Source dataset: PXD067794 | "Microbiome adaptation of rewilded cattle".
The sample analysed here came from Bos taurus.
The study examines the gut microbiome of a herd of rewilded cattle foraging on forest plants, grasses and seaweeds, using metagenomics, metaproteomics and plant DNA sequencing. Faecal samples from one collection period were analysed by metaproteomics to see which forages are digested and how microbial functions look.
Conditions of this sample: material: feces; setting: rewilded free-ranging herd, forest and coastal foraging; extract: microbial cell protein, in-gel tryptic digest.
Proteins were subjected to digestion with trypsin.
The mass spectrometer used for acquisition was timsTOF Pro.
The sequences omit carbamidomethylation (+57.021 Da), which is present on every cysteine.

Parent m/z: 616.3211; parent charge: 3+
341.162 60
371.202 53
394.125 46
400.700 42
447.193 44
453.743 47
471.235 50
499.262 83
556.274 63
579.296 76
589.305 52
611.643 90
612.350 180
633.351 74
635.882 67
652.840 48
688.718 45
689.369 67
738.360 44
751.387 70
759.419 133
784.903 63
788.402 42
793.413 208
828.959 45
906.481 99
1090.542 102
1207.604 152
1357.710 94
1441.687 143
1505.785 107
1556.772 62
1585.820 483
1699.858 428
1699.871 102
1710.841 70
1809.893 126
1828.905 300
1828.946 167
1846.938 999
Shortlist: {"FNANHPFLFFIQHSK": 0.99}
Modifications: none | Molecular formula: C90H123N23O20 | Calculated monoisotopic mass: 1845.9315 Da | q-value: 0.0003 | Neutral mass: 1845.941 Da | Order not shown by the fragments: A3-N4, H5-P6, F7-L8, H13-K15
What each peak is: 1846.938 precursor, 1585.820 y13, 793.413 y13(2+), 612.350 y5, 759.419 y6, 1699.871 y14, 906.481 y7, 499.262 y4, 784.903 y13-17(2+), 341.162 b6(2+), 371.202 y3, 471.235 b8(2+), 453.743 y7(2+), 447.193 b4